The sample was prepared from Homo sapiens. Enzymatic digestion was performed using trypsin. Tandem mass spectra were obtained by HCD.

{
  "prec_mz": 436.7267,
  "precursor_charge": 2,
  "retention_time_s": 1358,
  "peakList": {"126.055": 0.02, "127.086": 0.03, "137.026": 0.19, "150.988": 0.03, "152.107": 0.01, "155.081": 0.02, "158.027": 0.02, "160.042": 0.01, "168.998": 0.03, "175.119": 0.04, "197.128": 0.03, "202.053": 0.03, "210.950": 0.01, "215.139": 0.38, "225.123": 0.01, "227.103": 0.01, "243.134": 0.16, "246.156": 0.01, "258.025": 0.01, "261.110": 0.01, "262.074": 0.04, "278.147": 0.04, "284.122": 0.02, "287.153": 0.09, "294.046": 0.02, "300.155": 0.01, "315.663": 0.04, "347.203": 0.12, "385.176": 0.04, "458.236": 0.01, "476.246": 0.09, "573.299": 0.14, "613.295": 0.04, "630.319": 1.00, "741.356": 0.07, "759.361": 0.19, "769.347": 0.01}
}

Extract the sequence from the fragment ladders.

A neutral mass of 871.439 Da follows from the precursor at m/z 436.7267 with charge 2+.

y series read C-terminus first; origin at water plus a proton (19.018):
y1 175.119: +156.101 = R
y2 246.156: +71.037 = A
y3 347.203: +101.047 = T
y4 476.246: +129.043 = E
y5 573.299: +97.053 = P
y6 630.319: +57.020 = G
y7 759.361: +129.042 = perhaps E
Interval from the last y ion to the full peptide (MH+): 113.09 = L/I

Here is the b series, read from the N-terminus and starting from a proton (1.007):
b2 243.134: +242.127 = a gap, perhaps E + L/I, or K + N
b3 300.155: +57.021 = G

These steps get as far as L(129.042 Da)GPETAR, leaving the gaps open. L stands for leucine or isoleucine, which have the same mass.

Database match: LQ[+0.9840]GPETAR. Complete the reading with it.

129.042: Q[+0.9840], 129.043 by calculation
The whole peptide comes to 871.440 Da, against 871.439 measured.

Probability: 99%
Fragment assignments:
internal GP-CO: 127.086
internal GP: 155.081
y1: 175.119
a2: 215.139
b2-H2O: 225.123
internal PE: 227.103
b2: 243.134
y2: 246.156
y5-H2O²⁺: 278.147
internal Q[+0.9840]GP: 284.122
y5²⁺: 287.153
b3: 300.155
y6²⁺: 315.663
y3: 347.203
y4-H2O: 458.236
y4: 476.246
y5: 573.299
y6-NH3: 613.295
y6: 630.319
y7-H2O: 741.356
y7: 759.361